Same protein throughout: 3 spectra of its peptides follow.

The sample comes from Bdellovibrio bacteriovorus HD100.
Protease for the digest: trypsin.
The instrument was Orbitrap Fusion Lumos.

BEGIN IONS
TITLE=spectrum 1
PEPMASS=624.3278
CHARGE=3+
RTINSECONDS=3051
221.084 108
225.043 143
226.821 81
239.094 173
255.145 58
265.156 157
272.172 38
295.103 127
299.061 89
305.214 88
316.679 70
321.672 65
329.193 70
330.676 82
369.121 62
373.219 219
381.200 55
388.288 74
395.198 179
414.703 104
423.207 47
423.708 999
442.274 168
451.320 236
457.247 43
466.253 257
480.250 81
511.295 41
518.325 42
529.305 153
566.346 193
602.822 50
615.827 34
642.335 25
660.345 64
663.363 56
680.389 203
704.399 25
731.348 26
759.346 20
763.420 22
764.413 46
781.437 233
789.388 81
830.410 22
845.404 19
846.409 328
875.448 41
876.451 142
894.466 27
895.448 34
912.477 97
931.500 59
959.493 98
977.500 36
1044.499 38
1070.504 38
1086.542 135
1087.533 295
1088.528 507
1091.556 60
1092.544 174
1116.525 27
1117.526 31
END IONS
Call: [TMTpro]-HSMEGIMTNDK[TMTpro] - 99%
Ion assignments: 265.156 b2^2; 305.214 cleaved tag; 321.672 b3-18^2; 330.676 b3^2; 395.198 b4^2; 414.703 b5-18^2; 423.708 b5^2; 442.274 b1; 451.320 y1; 480.250 b6^2; 511.295 b2-18; 529.305 b2; 566.346 y2; 642.335 b3-18; 660.345 b3; 663.363 y3-17; 680.389 y3; 763.420 y4-18; 764.413 y4-17; 781.437 y4; 789.388 b4; 846.409 b5; 894.466 y5-18; 895.448 y5-17; 912.477 y5; 931.500 a6; 959.493 b6
Another precursor seems to contribute: [TMTpro]-NVWGDTPR (2+), giving 272.172 y2; 373.219 y3; 518.325 b2; 704.399 b3; 731.348 y6; 830.410 y7; 876.451 b5; 977.500 b6

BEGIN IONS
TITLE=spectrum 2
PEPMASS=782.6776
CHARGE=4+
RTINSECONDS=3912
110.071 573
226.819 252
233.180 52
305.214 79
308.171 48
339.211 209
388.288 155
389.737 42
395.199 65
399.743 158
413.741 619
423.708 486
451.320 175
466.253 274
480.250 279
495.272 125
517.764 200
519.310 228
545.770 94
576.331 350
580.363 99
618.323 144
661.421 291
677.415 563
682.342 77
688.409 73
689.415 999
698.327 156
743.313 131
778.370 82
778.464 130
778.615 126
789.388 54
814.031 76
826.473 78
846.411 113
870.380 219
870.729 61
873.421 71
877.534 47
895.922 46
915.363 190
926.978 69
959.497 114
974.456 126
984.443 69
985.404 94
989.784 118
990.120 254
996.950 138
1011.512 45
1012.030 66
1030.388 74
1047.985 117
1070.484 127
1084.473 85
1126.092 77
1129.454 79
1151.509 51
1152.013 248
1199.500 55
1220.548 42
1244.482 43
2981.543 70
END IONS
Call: [TMTpro]-HSMEGIMTNDK[TMTpro]VAVEVTPEK[TMTpro] - 99%
Ion assignments: 110.071 imm(H); 305.214 cleaved tag; 339.211 y3^2; 389.737 y4^2; 395.199 b4^2; 423.708 b5^2; 451.320 y1; 480.250 b6^2; 495.272 y6-17^2; 545.770 b7^2; 580.363 y2; 618.323 b11^3; 677.415 y3; 778.464 y4; 789.388 b4; 846.411 b5; 877.534 y5; 926.978 b11^2; 959.497 b6; 1012.030 b13^2; 1126.092 b15^2

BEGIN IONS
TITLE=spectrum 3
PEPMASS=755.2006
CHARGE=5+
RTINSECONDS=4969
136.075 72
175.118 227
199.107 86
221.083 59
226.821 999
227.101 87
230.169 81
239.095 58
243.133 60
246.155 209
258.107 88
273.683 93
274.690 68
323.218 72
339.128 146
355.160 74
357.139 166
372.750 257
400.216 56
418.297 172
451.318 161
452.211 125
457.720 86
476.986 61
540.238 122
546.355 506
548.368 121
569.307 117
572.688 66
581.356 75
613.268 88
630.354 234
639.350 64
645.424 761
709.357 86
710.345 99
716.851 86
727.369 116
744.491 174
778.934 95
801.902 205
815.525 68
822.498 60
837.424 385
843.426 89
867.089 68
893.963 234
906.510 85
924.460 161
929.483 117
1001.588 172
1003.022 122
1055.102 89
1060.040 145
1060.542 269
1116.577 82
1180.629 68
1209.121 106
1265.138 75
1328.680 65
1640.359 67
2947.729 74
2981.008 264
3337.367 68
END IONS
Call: [TMTpro]-IQVVAADPEQGQINFALAGLEK[TMTpro]EEHDDAR - 99%
Ion assignments: 175.118 y1; 199.107 internal-PE-28; 227.101 internal-PE; 243.133 internal-LE; 246.155 y2; 258.107 internal-EQ; 355.160 internal-PEQ; 418.297 b1; 540.238 internal-PEQGQ; 546.355 b2; 613.268 y5; 645.424 b3; 716.851 y9^2; 744.491 b4; 801.902 y11^2; 815.525 b5; 837.424 y12^2; 893.963 y13^2; 924.460 y22^3; 929.483 y14^2; 1001.588 b7; 1003.022 y15^2; 1060.040 y16^2; 1060.542 y16^2 iso1; 1116.577 y17^2; 1209.121 y19^2; 1640.359 b25-17^2

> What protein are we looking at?
Ribonuclease R (vacB, Q6MQN7).

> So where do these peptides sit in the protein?
HSMEGIMTNDK (36-46), HSMEGIMTNDKVAVEVTPEK (36-55), IQVVAADPEQGQINFALAGLEKEEHDDAR (620-648).

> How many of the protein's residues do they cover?
49 of the 858 residues, or 6%.